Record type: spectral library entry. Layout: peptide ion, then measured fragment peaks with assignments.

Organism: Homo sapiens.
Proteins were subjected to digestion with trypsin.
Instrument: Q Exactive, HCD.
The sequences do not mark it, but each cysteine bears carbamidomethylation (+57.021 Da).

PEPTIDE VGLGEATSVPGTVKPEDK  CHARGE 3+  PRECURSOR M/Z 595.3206
101.071 6
102.055 4 imm(E)
110.071 6
120.081 5
129.102 21 a2
130.086 5 y1-17
136.075 7
143.118 11 int GL-28
147.112 9 y1
154.097 5
155.081 10 int PG
157.097 9 b2
171.113 10 int GL
172.108 7
173.092 5 int AT
182.092 11
187.071 10 int GE
187.108 5 int SV
200.103 11
223.107 8
228.134 5 int GLG
242.113 5
254.150 5 int VPG
258.108 7 int GEA
262.140 10 y2
282.145 11
299.171 8
313.186 4
355.198 8 int KPE
476.756 7 y9-18^2
483.292 13 int PGTVK
485.763 41 y9^2
488.234 26 y4
503.253 4
527.244 4
530.786 11
546.633 10
546.966 14
578.814 4 y11^2
579.821 7
587.326 16
589.331 26
616.330 9 y5
629.336 5 y12^2
643.869 21
664.854 4 y13^2
679.377 8
697.349 6 b8-18
699.385 6
707.898 13
728.905 10
743.416 34
757.886 6 y15^2
792.950 26
816.441 5 y7
824.410 9
828.468 5
873.466 9 y8
874.451 4
939.431 6
952.500 8 y9-18
970.518 100 y9
1069.582 6 y10
1156.614 7 y11
Assignment confidence: 99%

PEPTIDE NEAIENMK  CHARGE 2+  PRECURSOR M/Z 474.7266
102.055 34 imm(E)
104.053 6 imm(M)
127.087 7
129.102 39 y1-18
130.086 17 y1-17
131.081 13
147.113 33 y1
157.061 11
157.133 8 int AI-28
159.076 11
171.076 13
175.119 16
181.061 14
185.055 15
185.128 8 int AI
198.087 8
199.071 30
200.139 5
211.071 5
215.139 6 int IE-28
216.098 64 a2
226.082 33 b2-18
227.066 9 b2-17
243.134 6 int IE
244.093 62 b2
253.082 5
256.092 12
260.197 8
263.066 6
266.076 4
278.153 22 y2
281.077 27
294.071 6
298.103 7 b3-17
303.213 6
312.082 9
315.130 21 b3
324.155 21
357.177 17 int IEN
375.169 12 y3-17
392.195 44 y3
416.298 11
422.696 16
428.215 11 b4
456.715 4
457.699 9
483.255 8
486.201 8
503.227 28 y4-18
504.212 5 y4-17
521.238 82 y4
545.340 8
559.252 6
561.286 5
634.322 74 y5
653.312 5
688.334 5 y6-17
690.327 13
705.358 100 y6
789.396 10
816.388 5 y7-18
834.397 11 y7
844.385 21
852.443 6
Assignment confidence: 99%

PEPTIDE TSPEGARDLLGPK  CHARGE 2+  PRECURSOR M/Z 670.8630
129.102 41 y1-18
143.081 3
147.113 6 y1
161.092 11 a2
189.087 9 b2
199.071 3
226.082 6
226.118 13
226.155 5 y2-18
227.103 3 int PE
240.134 3
244.093 3
244.165 17 y2
301.187 21 y3
303.214 4
322.187 5
337.150 15
354.177 5
372.188 4
414.271 4 y4
450.282 19
451.230 3
463.774 10 y9^2
465.208 7
466.190 5
483.219 14
501.230 9
527.354 7 y5
548.810 10
564.314 4
567.816 4 y11-18^2
568.308 11 y11-17^2
576.821 100 y11^2
579.324 16
597.300 7
605.832 5
606.341 3
611.317 3
620.338 18 y12^2
630.286 4
639.843 5
648.848 6
652.345 3
652.838 8
661.347 29
661.849 37
692.408 22
711.381 10
814.367 7 b8
839.476 49
841.424 3
852.455 4
909.475 6
926.542 8 y9
927.453 4 b9
950.508 5
968.518 45
1012.539 7 a10
1040.535 15 b10
1055.585 5 y10
1096.613 8
1097.550 18 b11
1152.636 21 y11
1212.621 4
Assignment confidence: 99%